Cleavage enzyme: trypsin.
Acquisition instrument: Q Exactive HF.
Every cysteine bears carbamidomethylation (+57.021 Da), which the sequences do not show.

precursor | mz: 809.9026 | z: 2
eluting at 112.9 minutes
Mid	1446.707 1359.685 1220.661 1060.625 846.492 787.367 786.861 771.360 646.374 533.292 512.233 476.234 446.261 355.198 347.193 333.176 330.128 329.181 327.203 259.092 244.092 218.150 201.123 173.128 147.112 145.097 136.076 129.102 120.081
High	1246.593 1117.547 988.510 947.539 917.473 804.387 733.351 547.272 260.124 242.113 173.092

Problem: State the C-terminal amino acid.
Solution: Residue: lysine (K).

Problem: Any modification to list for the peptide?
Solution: No, none to report.

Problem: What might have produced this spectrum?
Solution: TASIEEALAWAEEAK
Reliability: confident

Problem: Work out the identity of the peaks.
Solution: 129.102 (y1-H2O), 145.097 (a2), 147.112 (y1), 173.092 (b2), 201.123 (y2-NH3), 218.150 (y2), 242.113 (b3-H2O), 259.092 (int(EE)), 260.124 (b3), 329.181 (y3-H2O), 330.128 (int(EEA)), 347.193 (y3), 355.198 (b4-H2O), 476.234 (y4), 547.272 (y5), 733.351 (y6), 787.367 (y7-NH3), 804.387 (y7), 917.473 (y8), 988.510 (y9), 1117.547 (y10), 1246.593 (y11), 1359.685 (y12), 1446.707 (y13)

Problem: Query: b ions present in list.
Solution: b2 and b3.

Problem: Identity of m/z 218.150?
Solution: At m/z 218.150: y2, corresponding to the last 2 residues (AK), charge 1+.